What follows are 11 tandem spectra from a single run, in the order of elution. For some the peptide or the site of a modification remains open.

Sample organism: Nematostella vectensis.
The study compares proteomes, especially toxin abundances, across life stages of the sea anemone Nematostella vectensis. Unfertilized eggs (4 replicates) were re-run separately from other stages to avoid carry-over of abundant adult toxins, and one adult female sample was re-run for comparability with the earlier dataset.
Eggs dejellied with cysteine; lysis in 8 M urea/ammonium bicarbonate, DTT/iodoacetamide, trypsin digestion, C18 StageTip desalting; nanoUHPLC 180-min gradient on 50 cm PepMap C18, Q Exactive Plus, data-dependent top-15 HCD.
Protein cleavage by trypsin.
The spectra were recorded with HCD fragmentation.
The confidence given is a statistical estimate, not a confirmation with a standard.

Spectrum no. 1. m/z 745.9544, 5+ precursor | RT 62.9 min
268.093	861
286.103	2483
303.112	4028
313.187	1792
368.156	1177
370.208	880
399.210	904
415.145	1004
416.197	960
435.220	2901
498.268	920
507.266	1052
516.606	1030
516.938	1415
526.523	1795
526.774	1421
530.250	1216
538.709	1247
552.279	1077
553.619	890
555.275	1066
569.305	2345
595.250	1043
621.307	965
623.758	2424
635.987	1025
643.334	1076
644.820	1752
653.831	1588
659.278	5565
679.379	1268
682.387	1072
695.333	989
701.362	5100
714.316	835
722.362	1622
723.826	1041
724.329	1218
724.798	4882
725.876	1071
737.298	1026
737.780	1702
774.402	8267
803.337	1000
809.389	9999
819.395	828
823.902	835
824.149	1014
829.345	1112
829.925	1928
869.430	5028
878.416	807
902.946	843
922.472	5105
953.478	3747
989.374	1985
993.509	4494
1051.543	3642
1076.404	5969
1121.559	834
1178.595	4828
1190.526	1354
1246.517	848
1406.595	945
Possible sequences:
* DTSEGTQTETKDEAEPVTEQPPKEVQPELHSMR with an M+2 precursor (prob. 90%)
PTMs: none
Interpreted peaks: y4 = 530.25, y5 +L = 643.33, y7 +PE = 869.43, y7++ = 435.22, y12++ = 725.88, y13++ +P = 774.40, y13+++ = 516.61, y15++ +EQ = 902.95, y16++ +T = 953.48, y16+++ = 635.99, y18++ +PV = 1051.54, y18+++ = 701.36, y14-NH3++ = 829.93, b3-H2O = 286.10, b4-H2O = 415.15, int. PVTEQ = 555.28, int. PPKEVQ = 679.38, y13+++ M+1 = 516.94

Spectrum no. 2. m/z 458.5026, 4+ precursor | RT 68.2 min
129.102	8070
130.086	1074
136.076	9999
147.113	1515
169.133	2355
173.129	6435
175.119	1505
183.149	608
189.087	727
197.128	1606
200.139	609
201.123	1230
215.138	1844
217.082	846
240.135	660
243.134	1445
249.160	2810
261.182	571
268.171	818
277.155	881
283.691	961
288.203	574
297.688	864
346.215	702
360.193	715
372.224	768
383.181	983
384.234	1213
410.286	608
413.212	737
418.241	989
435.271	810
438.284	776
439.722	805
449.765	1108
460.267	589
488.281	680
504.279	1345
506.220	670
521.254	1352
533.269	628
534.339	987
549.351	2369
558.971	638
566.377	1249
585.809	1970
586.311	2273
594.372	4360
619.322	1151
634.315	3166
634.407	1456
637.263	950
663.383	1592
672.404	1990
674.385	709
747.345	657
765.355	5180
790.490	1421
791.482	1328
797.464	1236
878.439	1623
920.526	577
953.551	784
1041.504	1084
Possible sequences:
* [Carbamidomethyl]-VARPLPVYIMTDRDK (prob. 75%)
Interpreted peaks: y1 +K = 147.11, y3 +RD = 418.24, y4 +D = 533.27, y5 +T = 634.32, y6 +M = 765.36, y6++ = 383.18, y7 +I = 878.44, y7++ = 439.72, y8 +Y = 1041.50, y8++ = 521.25, y10+++ +PV = 413.21, y14+++ = 558.97, b3 +[Carbamidomethyl]-VAR = 384.23, b5 +PL = 594.37, b5++ = 297.69, b6++ +P = 346.22, b7 +V = 790.49, b8 +Y = 953.55, y1-NH3 = 130.09, y6-H2O = 747.35, a1 = 129.10, a2 = 200.14, a5 = 566.38, int. PV-CO = 169.13, int. TD-CO = 189.09, int. PV = 197.13, int. TD = 217.08, int. YI-CO = 249.16, int. YI = 277.16, int. PVY = 360.19, int. ARPL = 438.28, immonium Y = 136.08

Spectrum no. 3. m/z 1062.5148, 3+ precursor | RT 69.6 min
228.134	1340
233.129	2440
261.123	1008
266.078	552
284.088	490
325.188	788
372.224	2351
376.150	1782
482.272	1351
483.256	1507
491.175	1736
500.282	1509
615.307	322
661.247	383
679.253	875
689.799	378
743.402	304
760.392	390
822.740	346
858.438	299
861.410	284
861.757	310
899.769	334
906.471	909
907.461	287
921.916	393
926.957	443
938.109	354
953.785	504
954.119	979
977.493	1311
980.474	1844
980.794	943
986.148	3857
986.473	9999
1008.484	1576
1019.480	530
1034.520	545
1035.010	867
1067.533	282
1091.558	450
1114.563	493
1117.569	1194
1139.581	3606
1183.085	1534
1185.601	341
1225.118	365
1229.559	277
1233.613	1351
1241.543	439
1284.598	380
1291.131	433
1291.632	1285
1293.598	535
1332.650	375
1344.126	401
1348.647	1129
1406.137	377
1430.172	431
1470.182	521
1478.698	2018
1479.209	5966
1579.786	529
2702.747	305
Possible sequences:
* NLPYDDTSPISQHHVFFAHAYKDQPGAK with an M+2 precursor (prob. 99%)
PTMs: none
Interpreted peaks: y4 = 372.22, y5 +Q = 500.28, y6 +D = 615.31, y7 +K = 743.40, y8 +Y = 906.47, y9 +A = 977.49, y10 +H = 1114.56, y11 +A = 1185.60, y12 +F = 1332.65, y15++ +HVF = 858.44, y16++ +H = 926.96, y18++ +SQ = 1034.52, y20++ +PI = 1139.58, y21++ +S = 1183.09, y22++ +T = 1233.61, y23++ +D = 1291.13, y24++ +D = 1348.65, y25++ +Y = 1430.17, y25+++ = 953.79, y26++ +P = 1478.70, b2 +NL = 228.13, b3 +P = 325.19, y5-NH3 = 483.26, y22-NH3++ = 1225.12, y26-NH3++ = 1470.18, int. PYD = 376.15, int. PYDD = 491.18, int. PYDDTS = 679.25, y25+++ M+1 = 954.12, y23++ M+1 = 1291.63, y26++ M+1 = 1479.21

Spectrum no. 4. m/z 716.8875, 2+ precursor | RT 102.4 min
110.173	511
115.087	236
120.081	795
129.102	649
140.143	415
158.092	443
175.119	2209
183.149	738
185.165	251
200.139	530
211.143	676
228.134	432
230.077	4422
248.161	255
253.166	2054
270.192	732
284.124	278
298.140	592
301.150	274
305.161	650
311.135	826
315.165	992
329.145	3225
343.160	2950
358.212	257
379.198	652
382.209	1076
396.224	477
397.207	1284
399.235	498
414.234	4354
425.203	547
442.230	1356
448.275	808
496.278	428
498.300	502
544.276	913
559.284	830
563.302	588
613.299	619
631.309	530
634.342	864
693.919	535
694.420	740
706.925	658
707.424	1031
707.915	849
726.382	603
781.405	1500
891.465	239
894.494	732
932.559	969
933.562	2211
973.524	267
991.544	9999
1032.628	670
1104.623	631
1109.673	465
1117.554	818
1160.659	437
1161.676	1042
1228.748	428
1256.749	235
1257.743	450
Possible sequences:
* VN[Deamidated]NIPIFADSITK (prob. 95%)
* VNN[Deamidated]IPIFADSITK (prob. 5%)
PTMs: deamidation on N2
Interpreted peaks (best match): y2 +TK = 248.16, y4 +SI = 448.28, y5 +D = 563.30, y6 +A = 634.34, y7 +F = 781.41, y8 +I = 894.49, y9 +P = 991.54, y9++ = 496.28, y10 +I = 1104.62, b3 +VN[Deamidated]N = 329.15, b4 +I = 442.23, y1-H2O = 129.10, y9-H2O = 973.52, b3-H2O = 311.14, b4-NH3 = 425.20, a3 = 301.15, a4 = 414.23, int. N[Deamidated]NI = 343.16, int. PIF = 358.21, int. PIFAD = 544.28, int. PIFADS = 631.31, immonium F = 120.08

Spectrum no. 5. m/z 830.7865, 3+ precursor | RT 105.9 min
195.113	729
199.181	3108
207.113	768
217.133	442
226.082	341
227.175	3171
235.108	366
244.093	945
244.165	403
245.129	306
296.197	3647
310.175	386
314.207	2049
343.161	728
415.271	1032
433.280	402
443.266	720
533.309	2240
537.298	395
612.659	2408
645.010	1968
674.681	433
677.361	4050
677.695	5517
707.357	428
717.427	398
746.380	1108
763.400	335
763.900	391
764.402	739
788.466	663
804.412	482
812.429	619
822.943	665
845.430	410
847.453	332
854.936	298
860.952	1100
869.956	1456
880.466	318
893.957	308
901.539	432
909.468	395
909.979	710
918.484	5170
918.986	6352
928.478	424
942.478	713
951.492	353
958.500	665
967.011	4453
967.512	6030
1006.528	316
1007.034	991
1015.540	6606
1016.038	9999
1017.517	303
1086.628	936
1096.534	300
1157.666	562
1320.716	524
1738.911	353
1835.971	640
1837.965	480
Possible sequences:
* ILSFPPPPSNGLVLH[Carbamidomethyl]TPENLYK (prob. 35%)
Interpreted peaks: y2 +YK = 310.18, y4 +NL = 537.30, y6 +PE = 763.40, y15 = 1738.91, y15++ = 869.96, y16 +P = 1835.97, y16++ = 918.48, y17++ +P = 967.01, y18++ +P = 1015.54, b2 +IL = 227.18, b3 +S = 314.21, y6-NH3 = 746.38, y14-H2O++ = 812.43, y15-H2O++ = 860.95, y16-H2O++ = 909.47, y16-NH3++ = 909.98, y17-NH3++ = 958.50, y18-H2O++ = 1006.53, y18-NH3++ = 1007.03, b3-H2O = 296.20, b4-H2O = 443.27, a2 = 199.18, int. PP = 195.11, int. SF-CO = 207.11, int. FP-CO = 217.13, int. EN-H2O = 226.08, int. SF = 235.11, int. EN = 244.09, int. FP = 245.13, y16++ M+1 = 918.99, y17++ M+1 = 967.51, y18++ M+1 = 1016.04

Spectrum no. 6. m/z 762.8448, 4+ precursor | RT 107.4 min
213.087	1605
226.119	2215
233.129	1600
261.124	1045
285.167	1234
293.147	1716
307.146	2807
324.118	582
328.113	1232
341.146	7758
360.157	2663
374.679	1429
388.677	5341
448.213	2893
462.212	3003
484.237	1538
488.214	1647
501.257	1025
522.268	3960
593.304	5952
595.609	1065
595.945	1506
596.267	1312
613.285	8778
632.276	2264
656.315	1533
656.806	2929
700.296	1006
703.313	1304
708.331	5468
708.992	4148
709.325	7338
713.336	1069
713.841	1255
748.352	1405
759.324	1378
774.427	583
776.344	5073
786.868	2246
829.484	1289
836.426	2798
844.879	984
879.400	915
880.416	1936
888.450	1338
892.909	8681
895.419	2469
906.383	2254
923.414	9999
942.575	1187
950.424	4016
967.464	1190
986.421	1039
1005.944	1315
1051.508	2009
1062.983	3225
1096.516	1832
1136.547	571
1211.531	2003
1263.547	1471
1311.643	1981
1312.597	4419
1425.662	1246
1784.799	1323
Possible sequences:
* FRE[Carboxy]HYFPQDPDFITDEMKDAPSYR (prob. 80%)
Interpreted peaks: y4 = 522.27, y5 +A = 593.30, y6 +D = 708.33, y7 +K = 836.43, y8 +M = 967.46, y8++ = 484.24, y9 +E = 1096.52, y10 +D = 1211.53, y11 +T = 1312.60, y11++ = 656.81, y12 +I = 1425.66, y12++ = 713.34, y13++ +F = 786.87, y15 +PD = 1784.80, y15++ = 892.91, y15+++ = 595.61, y16++ +D = 950.42, y18++ +PQ = 1062.98, y18+++ = 708.99, b14+++ = 613.29, y17-NH3++ = 1005.94, b4-H2O = 596.27, b5-H2O = 759.32, b6-H2O = 906.38, int. DP = 213.09, int. PQ = 226.12, int. DPD = 328.11, int. PQD = 341.15, int. PDF = 360.16, int. FPQD = 488.21, int. PQDPDF = 700.30, y15+++ M+1 = 595.95, y18+++ M+1 = 709.33, y12++ M+1 = 713.84

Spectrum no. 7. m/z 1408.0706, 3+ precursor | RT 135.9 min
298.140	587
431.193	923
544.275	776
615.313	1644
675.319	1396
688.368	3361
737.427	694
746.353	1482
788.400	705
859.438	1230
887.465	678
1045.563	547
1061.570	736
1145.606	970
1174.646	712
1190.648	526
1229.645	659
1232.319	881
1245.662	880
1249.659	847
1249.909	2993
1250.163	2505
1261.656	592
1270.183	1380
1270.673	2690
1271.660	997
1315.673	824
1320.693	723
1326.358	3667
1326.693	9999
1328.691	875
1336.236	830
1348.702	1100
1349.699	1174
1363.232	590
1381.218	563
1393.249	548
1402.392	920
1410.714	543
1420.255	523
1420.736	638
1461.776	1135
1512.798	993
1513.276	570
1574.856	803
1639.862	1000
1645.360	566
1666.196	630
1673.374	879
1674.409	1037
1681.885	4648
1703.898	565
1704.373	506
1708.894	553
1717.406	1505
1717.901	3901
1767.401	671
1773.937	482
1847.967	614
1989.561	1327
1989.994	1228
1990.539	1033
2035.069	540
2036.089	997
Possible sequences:
* MIPADFLAPIETHNPISNGLHHQILLSNFLAQPEALMK with an M+1 precursor (prob. 85%)
PTMs: none
Interpreted peaks: y6 = 688.37, y8 +AQ = 887.47, y11 +NFL = 1261.66, y12 +S = 1348.70, y13 +L = 1461.78, y14 +L = 1574.86, y18++ = 1045.56, y24++ = 1336.24, y25++ +N = 1393.25, y30++ = 1681.89, y31++ +A = 1717.41, y32++ +L = 1773.94, y36+++ = 1326.36, b6 = 675.32, b7 +L = 788.40, b8 +A = 859.44, b32++ = 1767.40, y30-NH3++ = 1673.37, y31-NH3++ = 1708.89, b24-NH3++ = 1315.67, int. PEA = 298.14, int. PADF = 431.19, int. PADFL = 544.28, int. PADFLA = 615.31, y36+++ M+1 = 1326.69, y12 M+1 = 1349.70, y31++ M+1 = 1717.90

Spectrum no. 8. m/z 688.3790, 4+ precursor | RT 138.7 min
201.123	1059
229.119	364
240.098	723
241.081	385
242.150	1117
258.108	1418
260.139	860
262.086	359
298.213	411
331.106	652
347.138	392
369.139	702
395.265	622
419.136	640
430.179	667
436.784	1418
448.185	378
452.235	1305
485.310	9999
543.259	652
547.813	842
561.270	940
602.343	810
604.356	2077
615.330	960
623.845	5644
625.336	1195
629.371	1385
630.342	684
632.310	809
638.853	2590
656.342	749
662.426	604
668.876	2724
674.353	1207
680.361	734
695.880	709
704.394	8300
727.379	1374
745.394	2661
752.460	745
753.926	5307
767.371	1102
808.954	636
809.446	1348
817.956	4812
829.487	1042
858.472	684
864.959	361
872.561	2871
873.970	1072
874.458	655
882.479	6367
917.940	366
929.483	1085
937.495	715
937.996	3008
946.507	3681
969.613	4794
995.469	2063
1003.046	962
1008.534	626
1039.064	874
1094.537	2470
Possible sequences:
* TC[Carbamidomethyl]SVLLAIQEQVAEIAQTVHLNRR with an M+1 precursor (prob. 99%)
PTMs: carbamidomethylation on C2
Interpreted peaks: y9++ = 547.81, y10++ +I = 604.36, y11++ +E = 668.88, y12++ +A = 704.39, y13++ +V = 753.93, y14++ +Q = 817.96, y15++ +E = 882.48, y16++ +Q = 946.51, y17++ +I = 1003.05, b2 +TC[Carbamidomethyl] = 262.09, b4 +SV = 448.19, b5 +L = 561.27, b6 +L = 674.35, b7 +A = 745.39, b8 +I = 858.47, y12-NH3++ = 695.88, y14-H2O++ = 808.95, y14-NH3++ = 809.45, y15-NH3++ = 873.97, y16-H2O++ = 937.50, y16-NH3++ = 938.00, b3-H2O = 331.11, b4-H2O = 430.18, b5-H2O = 543.26, b6-H2O = 656.34, b7-H2O = 727.38, int. TV = 201.12, int. QE-H2O = 240.10, int. IQ = 242.15, int. QE = 258.11, int. LLA = 298.21, int. C[Carbamidomethyl]SV = 347.14

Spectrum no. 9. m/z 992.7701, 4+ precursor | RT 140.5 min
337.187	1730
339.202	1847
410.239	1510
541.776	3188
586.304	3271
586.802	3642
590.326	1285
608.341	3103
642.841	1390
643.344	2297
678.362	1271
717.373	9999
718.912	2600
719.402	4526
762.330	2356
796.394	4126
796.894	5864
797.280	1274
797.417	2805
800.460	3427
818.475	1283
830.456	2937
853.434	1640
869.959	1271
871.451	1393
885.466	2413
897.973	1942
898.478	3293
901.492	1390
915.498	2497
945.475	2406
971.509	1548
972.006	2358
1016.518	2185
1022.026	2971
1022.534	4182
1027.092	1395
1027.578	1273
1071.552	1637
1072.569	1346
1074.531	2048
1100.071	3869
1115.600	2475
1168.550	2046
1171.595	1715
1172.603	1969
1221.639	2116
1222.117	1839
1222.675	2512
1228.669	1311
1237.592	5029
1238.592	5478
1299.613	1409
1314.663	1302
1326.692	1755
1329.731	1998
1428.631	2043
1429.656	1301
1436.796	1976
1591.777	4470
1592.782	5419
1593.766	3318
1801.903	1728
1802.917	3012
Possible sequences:
* IMKGISAVDPSQSPLGWGVTFGWDPELVRDLPALDAK with an M+2 precursor (prob. 90%)
PTMs: none
Interpreted peaks: y13 = 1436.80, y13++ = 718.91, y16++ +GWD = 897.97, y17++ +F = 971.51, y18++ +T = 1022.03, y19++ +V = 1071.55, y20++ +G = 1100.07, y22++ +GW = 1221.64, y24++ +PL = 1326.69, b8 = 800.46, b9 +D = 915.50, b13 = 1314.66, b9-NH3 = 898.48, b11-NH3++ = 541.78, y17++ M+1 = 972.01, y18++ M+1 = 1022.53

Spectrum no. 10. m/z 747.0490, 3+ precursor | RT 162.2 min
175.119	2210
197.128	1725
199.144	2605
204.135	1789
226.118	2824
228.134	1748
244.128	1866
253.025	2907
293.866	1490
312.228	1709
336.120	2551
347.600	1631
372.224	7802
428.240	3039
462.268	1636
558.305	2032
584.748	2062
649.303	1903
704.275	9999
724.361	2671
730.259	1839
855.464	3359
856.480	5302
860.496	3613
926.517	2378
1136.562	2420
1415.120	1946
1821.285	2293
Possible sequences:
* VVLMEDFMSFIAPTVWPAGK with an M+1 precursor (prob. 90%)
PTMs: none
Interpreted peaks: y2 +GK = 204.14, y4 +PA = 372.22, y5 +W = 558.31, y8 +PTV = 855.46, y8++ = 428.24, y9 +A = 926.52, b2 +VV = 199.14, b3 +L = 312.23, int. PAG = 226.12

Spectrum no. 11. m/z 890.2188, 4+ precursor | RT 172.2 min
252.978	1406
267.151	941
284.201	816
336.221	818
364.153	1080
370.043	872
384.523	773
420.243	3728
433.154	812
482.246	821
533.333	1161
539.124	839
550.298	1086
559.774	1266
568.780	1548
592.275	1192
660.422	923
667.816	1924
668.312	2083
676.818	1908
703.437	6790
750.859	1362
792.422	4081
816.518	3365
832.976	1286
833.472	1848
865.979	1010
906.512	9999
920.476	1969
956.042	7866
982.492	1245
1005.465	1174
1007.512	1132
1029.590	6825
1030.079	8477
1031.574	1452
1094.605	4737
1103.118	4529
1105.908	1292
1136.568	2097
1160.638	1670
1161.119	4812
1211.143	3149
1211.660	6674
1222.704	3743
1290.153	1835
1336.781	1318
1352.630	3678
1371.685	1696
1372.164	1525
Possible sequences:
* IEALHVEQSETDFFVFSELLKDYIGLISSVK with an M+1 precursor (prob. 99%)
PTMs: none
Interpreted peaks: y4 = 420.24, y5 +I = 533.33, y7 +GL = 703.44, y8 +I = 816.52, y10 +DY = 1094.61, y11 +K = 1222.70, y15++ = 832.98, y16++ +F = 906.51, y17++ +V = 956.04, y18++ +F = 1029.59, y19++ +F = 1103.12, y20++ +D = 1160.64, y21++ +T = 1211.14, b7 = 792.42, b8 +Q = 920.48, b9 +S = 1007.51, b10 +E = 1136.57, b10++ = 568.78, b12 +TD = 1352.63, b12++ = 676.82, b10-H2O++ = 559.77, b12-H2O++ = 667.82, b12-NH3++ = 668.31, int. SETD = 433.15, y15++ M+1 = 833.47